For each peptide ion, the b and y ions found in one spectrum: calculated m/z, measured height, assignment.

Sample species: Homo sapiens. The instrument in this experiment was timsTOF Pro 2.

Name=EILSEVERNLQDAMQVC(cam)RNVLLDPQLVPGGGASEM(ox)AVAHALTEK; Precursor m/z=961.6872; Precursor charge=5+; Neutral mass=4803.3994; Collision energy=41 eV
561.324/20 "y5"
592.320/21 "b10++"
656.349/26 "b11++"
713.862/16 "b12++"
749.381/24 "b13++"
769.420/27 "y7"
772.872/18 "y16++"
814.901/27 "b14++"
821.399/100 "y17++"
868.489/21 "y8"
870.933/23 "y18++"
928.465/18 "b16++"
956.505/24 "b8"
1040.031/31 "y21++"
1086.530/13 "b18++"
1086.561/8 "y10"
1097.544/20 "y22++"
1143.552/20 "b19++"
1183.632/25 "b10"
1193.086/3 "b20++"
1249.628/21 "b21++"
1302.636/21 "y12"
1306.170/33 "b22++"
1311.690/18 "b11"
1363.684/19 "b23++"
1476.239/20 "b25++"
1582.316/13 "b27++"
1641.790/2 "y17"

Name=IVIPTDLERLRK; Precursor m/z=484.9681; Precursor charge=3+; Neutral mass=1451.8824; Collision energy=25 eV
407.767/32 "y6++"
564.330/100 "y9++"
572.399/14 "y4"
620.872/73 "y10++"
639.371/18 "b6"
670.406/52 "y11++"
1030.600/10 "y8"

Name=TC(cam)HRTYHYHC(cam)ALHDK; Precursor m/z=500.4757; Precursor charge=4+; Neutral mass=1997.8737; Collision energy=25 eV
256.645/73 "y4++"
262.140/51 "y2"
372.179/100 "y6++"
399.145/99 "b3"
399.199/52 "y3"
410.182/77 "b6++"
440.708/69 "y7++"
478.711/53 "b7++"
512.283/38 "y4"
708.788/70 "b10++"
743.350/28 "y6"
880.409/39 "y7"
1119.479/26 "b8"

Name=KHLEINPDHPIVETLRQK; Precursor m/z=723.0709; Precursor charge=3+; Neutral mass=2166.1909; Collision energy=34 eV
266.161/16 "b2"
275.171/8 "y2"
379.245/22 "b3"
431.272/16 "y3"
437.261/5 "y7++"
474.251/9 "b8++"
493.803/12 "y8++"
508.288/21 "b4"
542.330/100 "y9++"
542.780/45 "b9++"
544.357/13 "y4"
591.307/25 "b10++"
610.859/40 "y10++"
621.372/14 "b5"
645.404/21 "y5"
647.849/39 "b11++"
668.373/18 "y11++"
697.383/16 "b12++"
716.899/36 "y12++"
735.415/22 "b6"
761.904/9 "b13++"
773.920/32 "y13++"
774.447/21 "y6"
830.462/14 "y14++"
832.468/8 "b7"
868.970/9 "b15++"
873.515/41 "y7"
894.984/32 "y15++"
947.021/9 "b16++"
947.495/19 "b8"
951.526/73 "y16++"
986.599/11 "y8"
1011.050/9 "b17++"
1020.055/24 "y17++"
1083.652/46 "y9"
1084.553/50 "b9"
1220.711/7 "y10"
1294.690/9 "b11"
1335.738/11 "y11"
1432.791/8 "y12"

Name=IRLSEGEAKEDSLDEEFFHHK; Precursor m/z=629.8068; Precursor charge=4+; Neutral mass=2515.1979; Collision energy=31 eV
270.192/48 "b2"
358.187/42 "y5++"
421.231/34 "y3"
470.309/26 "b4"
568.299/49 "y4"
599.351/42 "b5"
656.373/24 "b6"
658.328/36 "b12++"
714.870/29 "b13++"
715.367/31 "y5"
766.836/44 "y12++"
772.384/100 "b14++"
785.415/50 "b7"
844.410/32 "y6"
856.452/27 "b8"
866.402/37 "y14++"
901.426/38 "b16++"
974.960/32 "b17++"